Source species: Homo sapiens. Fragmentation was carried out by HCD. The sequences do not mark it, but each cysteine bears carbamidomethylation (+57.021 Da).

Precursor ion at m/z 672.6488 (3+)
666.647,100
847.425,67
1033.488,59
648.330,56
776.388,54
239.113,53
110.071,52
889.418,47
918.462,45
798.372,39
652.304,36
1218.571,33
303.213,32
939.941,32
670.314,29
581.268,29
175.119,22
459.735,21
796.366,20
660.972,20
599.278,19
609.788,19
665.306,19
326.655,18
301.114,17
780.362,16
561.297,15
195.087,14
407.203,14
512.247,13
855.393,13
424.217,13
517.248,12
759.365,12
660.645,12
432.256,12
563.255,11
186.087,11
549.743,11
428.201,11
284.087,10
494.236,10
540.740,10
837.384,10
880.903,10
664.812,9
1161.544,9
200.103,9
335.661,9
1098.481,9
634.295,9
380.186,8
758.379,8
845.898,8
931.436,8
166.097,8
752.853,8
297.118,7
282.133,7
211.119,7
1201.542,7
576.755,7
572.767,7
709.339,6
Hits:
- HTSVSSAQGQDAAQSEEKR, confident, 99%
Mods: none | Formula: C79H130N28O34 | Calculated mass: 2014.9304 Da | Error: -2.9 ppm | Explained intensity: 90% | Taxon: Homo sapiens | Residues whose order the peaks leave open: none
Explained peaks: 175.119 = y1; 303.213 = y2; 432.256 = y3; 561.297 = y4; 648.330 = y5; 776.388 = y6; 847.425 = y7; 424.217 = y7(2+); 918.462 = y8; 459.735 = y8(2+); 1033.488 = y9; 517.248 = y9(2+); 1161.544 = y10; 1218.571 = y11; 609.788 = y11(2+); 709.339 = y13(2+); 752.853 = y14(2+); 796.366 = y15(2+); 845.898 = y16(2+); 889.418 = y17(2+); 939.941 = y18(2+); 239.113 = b2; 512.247 = b5; 599.278 = b6; 670.314 = b7; 335.661 = b7(2+); 798.372 = b8; 855.393 = b9; 428.201 = b9(2+); 1098.481 = b11; 549.743 = b11(2+); 758.379 = y6-18; 759.365 = y6-17; 380.186 = y6-17(2+); 572.767 = y10-17(2+); 1201.542 = y11-17; 664.812 = y12-18(2+); 665.306 = y12-17(2+); 880.903 = y17-17(2+); 931.436 = y18-17(2+); 407.203 = b4-18; 494.236 = b5-18; 652.304 = b7-18; 326.655 = b7-18(2+); 780.362 = b8-18; 837.384 = b9-18; 540.740 = b11-18(2+); 211.119 = a2; 666.647 = precursor-18(3+); 186.087 = internal QG; 200.103 = internal AQ; 301.114 = internal GQD; 110.071 = imm. H